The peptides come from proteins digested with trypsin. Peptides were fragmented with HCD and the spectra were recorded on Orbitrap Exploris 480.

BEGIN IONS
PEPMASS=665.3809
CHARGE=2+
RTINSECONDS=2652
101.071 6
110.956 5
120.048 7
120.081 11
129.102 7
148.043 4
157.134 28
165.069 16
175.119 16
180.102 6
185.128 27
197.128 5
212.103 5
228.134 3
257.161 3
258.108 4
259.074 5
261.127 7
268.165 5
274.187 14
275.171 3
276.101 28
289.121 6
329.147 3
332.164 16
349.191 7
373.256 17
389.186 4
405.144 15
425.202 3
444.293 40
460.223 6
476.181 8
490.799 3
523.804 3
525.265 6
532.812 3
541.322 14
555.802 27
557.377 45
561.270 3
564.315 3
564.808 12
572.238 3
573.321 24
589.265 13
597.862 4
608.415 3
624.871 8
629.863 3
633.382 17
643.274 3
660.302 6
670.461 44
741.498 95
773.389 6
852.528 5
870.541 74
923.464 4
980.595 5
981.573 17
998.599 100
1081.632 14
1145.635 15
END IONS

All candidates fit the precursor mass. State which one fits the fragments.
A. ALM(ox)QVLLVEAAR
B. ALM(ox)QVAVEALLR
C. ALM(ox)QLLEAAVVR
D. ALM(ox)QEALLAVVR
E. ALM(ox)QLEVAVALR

Candidate D.

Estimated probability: 99%
Peak annotations: {"101.071": "Q immonium", "157.134": "a2", "175.119": "y1", "185.128": "b2", "257.161": "y2-17", "258.108": "int. QE", "261.127": "int. LM(ox)", "268.165": "b3-64", "274.187": "y2", "276.101": "int. M(ox)Q", "329.147": "int. QEA", "332.164": "b3", "373.256": "y3", "389.186": "int. LM(ox)Q", "405.144": "int. M(ox)QE", "444.293": "y4", "460.223": "b4", "476.181": "int. M(ox)QEA", "490.799": "y9-18^2+", "525.265": "b5-64", "541.322": "y10-64^2+", "557.377": "y5", "561.270": "a5", "564.315": "y10-18^2+", "564.808": "y10-17^2+", "572.238": "b5-17", "573.321": "y10^2+", "589.265": "b5", "597.862": "y11-64^2+", "629.863": "y11^2+", "633.382": "prec-64^2+", "643.274": "b6-17", "660.302": "b6", "670.461": "y6", "741.498": "y7", "773.389": "b7", "852.528": "y8-18", "870.541": "y8", "980.595": "y9-18", "981.573": "y9-17", "998.599": "y9", "1081.632": "y10-64", "1145.635": "y10"}